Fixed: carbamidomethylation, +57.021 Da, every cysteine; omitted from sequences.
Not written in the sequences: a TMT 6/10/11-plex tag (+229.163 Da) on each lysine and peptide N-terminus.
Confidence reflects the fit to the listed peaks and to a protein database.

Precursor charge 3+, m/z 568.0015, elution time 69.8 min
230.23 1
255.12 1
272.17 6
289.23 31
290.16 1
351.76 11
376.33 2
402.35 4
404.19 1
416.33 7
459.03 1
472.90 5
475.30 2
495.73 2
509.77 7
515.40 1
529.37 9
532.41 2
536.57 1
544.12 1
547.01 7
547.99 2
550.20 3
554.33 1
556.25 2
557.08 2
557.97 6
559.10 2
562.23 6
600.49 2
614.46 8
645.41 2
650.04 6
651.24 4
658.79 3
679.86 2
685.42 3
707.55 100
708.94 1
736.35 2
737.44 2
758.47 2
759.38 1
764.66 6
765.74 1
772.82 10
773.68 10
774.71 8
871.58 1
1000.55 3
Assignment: KDEILGIAN[Deamidated]NR
Confidence in the match: firm, 98%
PTMs: deamidation on N9; Chemical formula: C68[13C]8H130N18[15N]2O23; Calculated monoisotopic mass: 1700.9827 Da; Mass error: -0.0 ppm; Bond coverage: 9 of 10; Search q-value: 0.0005; Protein match: Fermitin family homolog 3 (FERMT3, Q86UX7); Location: 567-577; Protein's organism: Homo sapiens; Precursor neutral mass: 1700.983 Da; Residues whose order the peaks leave open: K1-D2
Annotated peaks: {"y(2)-NH3": 272.17, "y(2)": 289.23, "b(2)^2": 351.76, "b(3)^2": 416.33, "b(4)^2": 472.90, "b(5)^2": 529.37, "b(6)^2": 557.97, "precursor-H2O^3": 562.23, "b(7)^2": 614.46, "y(6)": 645.41, "b(8)^2": 650.04, "b(2)-NH3": 685.42, "b(9)^2": 707.55, "b(10)^2": 764.66, "y(9)": 1000.55}

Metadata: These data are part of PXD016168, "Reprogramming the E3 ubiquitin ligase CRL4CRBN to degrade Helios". The sample material stems from Homo sapiens. The sample: run type: fraction series; strain: Jurkat; material: cells; health: T-cell acute lymphoblastic leukemia cell line; time: 4 hours; tmt channels: vehicle (DMSO) x3, ALV1 1 µM, ALV2 1 µM; fraction: 24. Cleaved with trypsin. MS instrument: Orbitrap Fusion Lumos | fragmentation: CID. Fragment masses are of low resolution, good to about 0.5 m/z.